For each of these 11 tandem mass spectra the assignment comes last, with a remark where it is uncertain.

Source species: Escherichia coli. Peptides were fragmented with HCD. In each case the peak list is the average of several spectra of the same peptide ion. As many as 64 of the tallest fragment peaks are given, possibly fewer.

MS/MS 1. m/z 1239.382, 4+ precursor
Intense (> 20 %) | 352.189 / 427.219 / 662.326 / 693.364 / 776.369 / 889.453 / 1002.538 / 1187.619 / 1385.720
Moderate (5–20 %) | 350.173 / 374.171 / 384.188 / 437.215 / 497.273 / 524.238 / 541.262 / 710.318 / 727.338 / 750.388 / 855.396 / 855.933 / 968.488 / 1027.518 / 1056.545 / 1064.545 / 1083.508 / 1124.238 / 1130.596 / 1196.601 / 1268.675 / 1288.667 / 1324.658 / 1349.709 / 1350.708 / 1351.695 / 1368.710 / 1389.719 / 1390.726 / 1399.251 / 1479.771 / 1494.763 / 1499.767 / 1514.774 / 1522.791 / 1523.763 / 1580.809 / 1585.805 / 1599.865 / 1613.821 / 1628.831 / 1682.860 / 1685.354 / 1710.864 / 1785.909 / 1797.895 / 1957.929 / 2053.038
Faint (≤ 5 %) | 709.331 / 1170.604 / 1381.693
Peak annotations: y3 437.215; y5 662.326; y6 776.369; y7 889.453; y8 1002.538; y9 1130.596; y10 1187.619; y11 1288.667; y12 1385.720; y12 2+ 693.364; y13 1499.767; y13 2+ 750.388; y15 1710.864; y15 2+ 855.933; y16 1797.895; y17 1957.929; y24 2+ 1351.695; b22-NH3 2+ 1196.601; int(PTGQ) 384.188; int(PTLD) 427.219; int(PTGQL) 497.273; int(PTLDN) 541.262; int(PTLDNW) 727.338
Matches:
* TVPTLDNWQLDLQGISDKLDGVKVVYVC(+57.02)SPNNPTGQLINPQDFR (confidence 0.90)
Mods: carbamidomethylation on C28
Formula: C219H345N59O70S
Bonds covered: 14 of 43

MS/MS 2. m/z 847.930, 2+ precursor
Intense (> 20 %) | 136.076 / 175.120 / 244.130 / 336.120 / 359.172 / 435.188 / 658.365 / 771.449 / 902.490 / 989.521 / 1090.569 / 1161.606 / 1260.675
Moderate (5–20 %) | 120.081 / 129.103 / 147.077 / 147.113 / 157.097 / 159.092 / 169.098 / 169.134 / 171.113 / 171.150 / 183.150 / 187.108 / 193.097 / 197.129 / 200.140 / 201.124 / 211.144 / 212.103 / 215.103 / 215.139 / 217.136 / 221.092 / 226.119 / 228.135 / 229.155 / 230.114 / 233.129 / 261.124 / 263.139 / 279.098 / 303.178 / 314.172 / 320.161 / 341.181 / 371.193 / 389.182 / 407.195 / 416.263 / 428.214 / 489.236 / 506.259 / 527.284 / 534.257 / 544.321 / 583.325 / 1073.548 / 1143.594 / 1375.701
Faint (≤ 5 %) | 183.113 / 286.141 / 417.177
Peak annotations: y1 175.120; y2 303.178; y3 416.263; y4 544.321; y5 658.365; y6 771.449; y7 902.490; y8 989.521; y9 1090.569; y10 1161.606; y11 1260.675; y12 1375.701; b2 157.097; b3 320.161; b4 435.188; b5 534.257; y9-NH3 1073.548; y10-H2O 1143.594; b4-H2O 417.177; a2 129.103; a4 407.195; a5 506.259; int(VA) 171.113; int(DV-CO) 187.108; int(GY-CO) 193.097; int(IN-CO) 200.140; int(DV) 215.103; int(GY) 221.092; int(IN) 228.135; int(YD) 279.098; int(DVA) 286.141; int(GYD) 336.120; int(MIN) 359.172; Imm-Y 136.076
Matches:
* VGYDVATSMINQLQR (confidence 0.99)
Mods: none
Formula: C72H119N21O24S
Bonds covered: 13 of 14

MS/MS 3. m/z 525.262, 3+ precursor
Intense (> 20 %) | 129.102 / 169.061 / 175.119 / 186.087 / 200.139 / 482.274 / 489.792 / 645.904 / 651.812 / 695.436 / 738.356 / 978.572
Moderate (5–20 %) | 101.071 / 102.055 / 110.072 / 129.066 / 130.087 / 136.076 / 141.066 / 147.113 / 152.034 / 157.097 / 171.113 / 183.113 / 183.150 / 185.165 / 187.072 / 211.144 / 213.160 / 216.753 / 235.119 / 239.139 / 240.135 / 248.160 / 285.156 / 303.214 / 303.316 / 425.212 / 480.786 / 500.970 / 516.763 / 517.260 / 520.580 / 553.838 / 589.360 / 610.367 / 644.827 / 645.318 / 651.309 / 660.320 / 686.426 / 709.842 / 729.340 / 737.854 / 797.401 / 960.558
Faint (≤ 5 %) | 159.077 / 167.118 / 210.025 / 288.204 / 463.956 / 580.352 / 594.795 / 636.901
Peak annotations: y1 147.113; y2 303.214; y7 797.401; y11 2+ 644.827; y13 2+ 737.854; b2 157.097; y1-NH3 130.087; y13-NH3 2+ 729.340; a2 129.102; int(NIG) 285.156; Imm-E 102.055; Imm-H 110.072; Imm-Y 136.076
Matches:
* VGETYNIGGHNERK (confidence 0.90)
Mods: none
Formula: C66H104N22O23
Bonds covered: 6 of 13

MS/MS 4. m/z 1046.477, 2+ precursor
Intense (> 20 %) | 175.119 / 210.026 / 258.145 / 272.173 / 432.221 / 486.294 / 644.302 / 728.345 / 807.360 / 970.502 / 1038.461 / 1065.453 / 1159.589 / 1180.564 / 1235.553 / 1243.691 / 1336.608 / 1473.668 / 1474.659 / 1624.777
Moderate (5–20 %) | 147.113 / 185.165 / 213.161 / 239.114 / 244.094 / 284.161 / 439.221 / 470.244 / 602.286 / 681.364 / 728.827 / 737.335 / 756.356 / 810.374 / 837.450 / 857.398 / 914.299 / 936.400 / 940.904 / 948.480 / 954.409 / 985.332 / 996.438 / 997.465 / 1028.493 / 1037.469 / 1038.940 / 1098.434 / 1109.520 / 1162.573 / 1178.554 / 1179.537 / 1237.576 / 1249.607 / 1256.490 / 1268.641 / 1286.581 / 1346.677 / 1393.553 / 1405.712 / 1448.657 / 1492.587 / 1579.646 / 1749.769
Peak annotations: y1 175.119; y4 432.221; y6 644.302; y7 807.360; y8 936.400; y9 1065.453; y11 1235.553; y12 1336.608; y13 1473.668; y13 2+ 737.335; b2 213.161; b7 756.356; b8 857.398; b13 1448.657; y13-NH3 2+ 728.827; b5-H2O 470.244; a2 185.165; precursor-H2O 2+ 1037.469; int(HT) 239.114; int(DGA) 244.094; y13 M+1 1474.659
Matches:
* VLMGSMHTGLEEYPDGAER (confidence 0.99)
Mods: none
Formula: C88H138N24O31S2
Bonds covered: 10 of 18

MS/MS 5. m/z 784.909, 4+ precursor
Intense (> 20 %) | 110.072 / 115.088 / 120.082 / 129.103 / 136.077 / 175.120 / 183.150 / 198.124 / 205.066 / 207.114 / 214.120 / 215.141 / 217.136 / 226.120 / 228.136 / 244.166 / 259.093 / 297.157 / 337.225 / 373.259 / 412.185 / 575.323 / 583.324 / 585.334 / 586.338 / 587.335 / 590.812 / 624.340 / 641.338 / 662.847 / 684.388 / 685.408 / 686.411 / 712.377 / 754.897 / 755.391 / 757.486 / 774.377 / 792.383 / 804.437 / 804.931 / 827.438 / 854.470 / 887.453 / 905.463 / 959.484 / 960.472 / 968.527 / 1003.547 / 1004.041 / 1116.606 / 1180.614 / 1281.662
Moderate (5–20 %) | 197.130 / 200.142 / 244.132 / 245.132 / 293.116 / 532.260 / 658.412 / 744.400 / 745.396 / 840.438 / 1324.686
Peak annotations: y1 175.120; y3 373.259; y5 575.323; y6 712.377; y7 840.438; y8 968.527; y10 1180.614; y10 2+ 590.812; y11 1281.662; y11 2+ 641.338; y13 2+ 755.391; y14 2+ 804.931; y15 2+ 854.470; y18 2+ 1004.041; y20 2+ 1116.606; b7 792.383; b8 905.463; b7-H2O 774.377; b8-H2O 887.453; a2 129.103; int(LT-H2O) 197.130; int(PQ-CO) 198.124; int(LT) 215.141; int(PQ) 226.120; int(DK) 244.132; int(EE) 259.093; int(YE) 293.116; int(PQA) 297.157; int(PQAD) 412.185; int(PQADLV) 624.340; Imm-H 110.072; Imm-Y 136.077
Matches:
* VGTYEELIPQADLVVN(+0.98)LTPDKQHSDVVR (confidence 0.99)
Mods: deamidation on N16
Formula: C138H222N36O47
Bonds covered: 14 of 27

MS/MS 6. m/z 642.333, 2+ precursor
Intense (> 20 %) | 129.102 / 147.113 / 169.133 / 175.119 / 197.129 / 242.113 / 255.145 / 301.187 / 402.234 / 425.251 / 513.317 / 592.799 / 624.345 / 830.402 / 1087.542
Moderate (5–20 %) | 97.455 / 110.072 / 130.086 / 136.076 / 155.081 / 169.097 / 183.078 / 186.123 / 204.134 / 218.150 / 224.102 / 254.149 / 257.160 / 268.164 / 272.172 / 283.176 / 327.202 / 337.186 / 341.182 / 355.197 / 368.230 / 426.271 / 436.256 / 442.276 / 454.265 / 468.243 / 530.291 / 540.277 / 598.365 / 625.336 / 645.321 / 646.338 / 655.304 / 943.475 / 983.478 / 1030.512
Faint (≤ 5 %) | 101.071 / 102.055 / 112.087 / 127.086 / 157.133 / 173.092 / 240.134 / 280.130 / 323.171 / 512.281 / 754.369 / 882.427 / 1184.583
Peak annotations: y1 147.113; y2 204.134; y3 301.187; y4 402.234; y5 530.291; y6 645.321; y8 830.402; y9 943.475; y10 1030.512; y11 1087.542; y12 1184.583; y12 2+ 592.799; b2 197.129; b3 254.149; b4 341.182; b5 454.265; b8 754.369; b9 882.427; b10 983.478; y1-H2O 129.102; y1-NH3 130.086; y2-H2O 186.123; y3-H2O 283.176; y5-H2O 512.281; b5-H2O 436.256; a2 169.133; a5 426.271; int(PG-CO) 127.086; int(PG) 155.081; int(PGS-H2O) 224.102; int(PGS) 242.113; int(PGSI) 355.197; int(PGSIGQ) 540.277; Imm-Q 101.071
Matches:
* VPGSIGQN(+0.98)QTPGK (confidence 0.99)
Mods: deamidation on N8
Formula: C54H90N16O20
Bonds covered: 11 of 12

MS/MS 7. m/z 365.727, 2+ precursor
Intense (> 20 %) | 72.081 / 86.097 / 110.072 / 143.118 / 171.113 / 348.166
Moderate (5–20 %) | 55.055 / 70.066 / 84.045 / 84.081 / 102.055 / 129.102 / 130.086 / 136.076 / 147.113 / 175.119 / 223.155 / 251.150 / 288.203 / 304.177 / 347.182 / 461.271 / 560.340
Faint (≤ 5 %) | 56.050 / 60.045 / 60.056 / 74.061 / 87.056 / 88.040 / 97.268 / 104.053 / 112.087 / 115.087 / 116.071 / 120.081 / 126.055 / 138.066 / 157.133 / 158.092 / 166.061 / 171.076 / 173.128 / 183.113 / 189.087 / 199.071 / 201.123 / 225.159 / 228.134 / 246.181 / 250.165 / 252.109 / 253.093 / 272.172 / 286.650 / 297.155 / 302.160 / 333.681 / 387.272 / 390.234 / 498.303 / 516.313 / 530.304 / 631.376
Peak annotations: y1 147.113; y2 246.181; y4 390.234; y5 461.271; y6 560.340; y7 631.376; b2 171.113; y1-H2O 129.102; y1-NH3 130.086; a2 143.118; int(VAG) 228.134; Imm-S 60.045; Imm-V 72.081; Imm-K-NH3 84.081
Matches:
* VAVAGSVK (confidence 0.99)
Mods: none
Formula: C32H59N9O10
Bonds covered: 6 of 7

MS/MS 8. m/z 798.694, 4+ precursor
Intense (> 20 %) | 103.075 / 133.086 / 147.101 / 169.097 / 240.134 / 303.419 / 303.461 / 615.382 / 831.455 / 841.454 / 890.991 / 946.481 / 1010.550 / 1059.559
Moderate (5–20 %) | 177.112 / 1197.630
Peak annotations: y5 615.382; y7 831.455; y8 946.481; y9 1059.559; b16 2+ 841.454; b17 2+ 890.991; b20 2+ 1010.550; int(PA) 169.097; int(PAA) 240.134
Matches:
* VKSQAIEGLVKANDIDVPAALIDSEIDVLR (confidence 0.60)
* other (confidence 0.40)

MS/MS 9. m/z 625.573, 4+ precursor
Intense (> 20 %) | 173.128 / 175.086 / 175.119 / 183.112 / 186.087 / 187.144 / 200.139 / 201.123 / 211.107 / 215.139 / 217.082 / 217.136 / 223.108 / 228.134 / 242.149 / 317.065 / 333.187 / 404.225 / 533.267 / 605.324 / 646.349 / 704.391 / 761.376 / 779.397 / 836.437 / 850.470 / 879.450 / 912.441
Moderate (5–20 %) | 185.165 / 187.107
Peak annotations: y1 175.119; y3 333.187; y4 404.225; y5 533.267; y6 646.349; y7 761.376; y14 2+ 779.397; y16 2+ 879.450; b2 228.134; b2-NH3 211.107; a2 200.139; int(SL-CO) 173.128; int(SL-H2O) 183.112; int(GQ) 186.087; int(SL) 201.123; int(SE) 217.082
Matches:
* VQSELGQSLATRPELEDIEASAR (confidence 0.90)
Mods: none
Formula: C104H175N31O40
Bonds covered: 9 of 22

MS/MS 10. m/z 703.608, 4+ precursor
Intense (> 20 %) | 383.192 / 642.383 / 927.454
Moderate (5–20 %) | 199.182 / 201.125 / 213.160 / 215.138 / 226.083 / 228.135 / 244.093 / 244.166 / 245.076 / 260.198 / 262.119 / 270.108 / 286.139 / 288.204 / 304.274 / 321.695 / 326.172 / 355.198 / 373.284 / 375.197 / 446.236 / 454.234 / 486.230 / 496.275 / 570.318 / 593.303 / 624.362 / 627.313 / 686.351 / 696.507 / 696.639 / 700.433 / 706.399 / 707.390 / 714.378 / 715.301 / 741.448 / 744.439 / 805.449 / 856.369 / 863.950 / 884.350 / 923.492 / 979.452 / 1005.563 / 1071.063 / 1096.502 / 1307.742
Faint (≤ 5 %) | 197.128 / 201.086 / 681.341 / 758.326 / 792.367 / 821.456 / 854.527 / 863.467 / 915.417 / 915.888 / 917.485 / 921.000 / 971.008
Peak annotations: y2 260.198; y3 373.284; y6 642.383; y6 2+ 321.695; y7 741.448; y8 854.527; y12 1307.742; b2 213.160; b16 2+ 915.417; b17 2+ 979.452; y6-H2O 624.362; b14-H2O 2+ 792.367; int(PGD) 270.108; int(GDI) 286.139; int(PID) 326.172; int(PGDI) 383.192; int(PIDQ) 454.234; int(PGDII) 496.275
Matches:
* VIN(+0.98)DKGEN(+0.98)GWM(+15.99)EIPIDQLVPGDIIK (confidence 0.90)
Mods: deamidation on N3, deamidation on N8 and oxidation on M11
Formula: C125H199N29O42S
Bonds covered: 8 of 24

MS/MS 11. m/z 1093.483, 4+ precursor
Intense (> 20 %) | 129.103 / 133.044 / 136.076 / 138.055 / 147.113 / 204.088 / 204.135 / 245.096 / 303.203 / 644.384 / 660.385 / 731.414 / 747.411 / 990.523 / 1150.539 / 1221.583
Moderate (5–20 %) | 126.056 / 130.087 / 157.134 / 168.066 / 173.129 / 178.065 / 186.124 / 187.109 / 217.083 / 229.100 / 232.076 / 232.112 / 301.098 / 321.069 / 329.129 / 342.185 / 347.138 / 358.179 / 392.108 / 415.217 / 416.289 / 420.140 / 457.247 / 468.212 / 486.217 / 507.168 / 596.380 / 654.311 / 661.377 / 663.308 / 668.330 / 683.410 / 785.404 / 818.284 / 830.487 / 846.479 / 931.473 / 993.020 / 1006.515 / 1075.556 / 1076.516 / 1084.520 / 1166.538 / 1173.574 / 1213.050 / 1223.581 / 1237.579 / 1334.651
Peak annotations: y1 147.113; y2 204.135; y3 303.203; y4 416.289; y6 644.384; y7 731.414; y8 830.487; y9 990.523; y10 1150.539; y11 1221.583; y12 1334.651; b2 187.109; b4 415.217; b9 931.473; b11 1223.581; y1-H2O 129.103; y1-NH3 130.087; y2-H2O 186.124; b8-H2O 785.404; b10-H2O 1076.516; int(DT) 217.083; int(PM) 229.100; int(AC(+57.02)) 232.076; int(C(+57.02)C(+57.02)) 321.069; int(C(+57.02)VS-H2O) 329.129; int(PMI) 342.185; int(C(+57.02)VS) 347.138; int(AC(+57.02)C(+57.02)) 392.108; int(C(+57.02)C(+57.02)V) 420.140; int(C(+57.02)C(+57.02)VS) 507.168; Imm-C(cam) 133.044; Imm-Y 136.076
Matches:
* VSIDTSSLQYENDDLM(+15.99)RPDFN(+0.98)N(+0.98)DDYAIAC(+57.02)C(+57.02)VSPMIVGK (confidence 0.30)
* VSIDTSSLQYEN(+0.98)DDLM(+15.99)RPDFN(+0.98)NDDYAIAC(+57.02)C(+57.02)VSPMIVGK (confidence 0.25)
* VSIDTSSLQYEN(+0.98)DDLM(+15.99)RPDFNN(+0.98)DDYAIAC(+57.02)C(+57.02)VSPMIVGK (confidence 0.25)
* other (confidence 0.20)